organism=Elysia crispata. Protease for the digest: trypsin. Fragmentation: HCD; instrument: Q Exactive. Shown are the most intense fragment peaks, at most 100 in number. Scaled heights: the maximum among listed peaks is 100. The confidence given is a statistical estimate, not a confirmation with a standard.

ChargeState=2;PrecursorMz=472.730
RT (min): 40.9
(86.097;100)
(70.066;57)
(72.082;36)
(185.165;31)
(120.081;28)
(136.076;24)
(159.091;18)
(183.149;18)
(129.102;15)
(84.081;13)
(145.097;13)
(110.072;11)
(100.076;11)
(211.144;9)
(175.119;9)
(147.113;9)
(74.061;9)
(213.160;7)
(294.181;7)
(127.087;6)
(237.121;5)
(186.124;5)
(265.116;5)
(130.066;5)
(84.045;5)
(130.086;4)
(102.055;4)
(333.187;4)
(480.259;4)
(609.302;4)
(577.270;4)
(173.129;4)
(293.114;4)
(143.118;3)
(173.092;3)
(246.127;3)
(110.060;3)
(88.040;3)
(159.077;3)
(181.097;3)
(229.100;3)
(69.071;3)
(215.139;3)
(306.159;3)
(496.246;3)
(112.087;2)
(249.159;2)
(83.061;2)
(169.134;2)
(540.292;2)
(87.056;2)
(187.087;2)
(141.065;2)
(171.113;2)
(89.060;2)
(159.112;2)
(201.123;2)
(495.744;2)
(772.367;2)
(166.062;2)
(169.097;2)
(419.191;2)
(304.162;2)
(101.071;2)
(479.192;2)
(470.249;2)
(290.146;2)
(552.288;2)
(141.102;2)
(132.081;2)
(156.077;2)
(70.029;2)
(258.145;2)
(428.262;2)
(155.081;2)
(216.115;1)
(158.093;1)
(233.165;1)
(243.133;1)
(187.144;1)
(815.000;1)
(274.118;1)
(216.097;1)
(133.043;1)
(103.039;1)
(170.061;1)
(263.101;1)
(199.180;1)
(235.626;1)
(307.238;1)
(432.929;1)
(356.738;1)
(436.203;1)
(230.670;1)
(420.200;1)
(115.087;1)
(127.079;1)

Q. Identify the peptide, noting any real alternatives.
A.
1. ATYEWFK (highly likely, 95%)

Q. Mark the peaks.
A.
74.061	imm. T
84.045	imm. E-H2O
84.081	imm. K-NH3
102.055	imm. E
120.081	imm. F
129.102	y1-H2O
130.086	y1-NH3
136.076	imm. Y
145.097	a2
147.113	y1
155.081	b2-H2O
159.091	imm. W
173.092	b2
294.181	y2
480.259	y3
609.302	y4
772.367	y5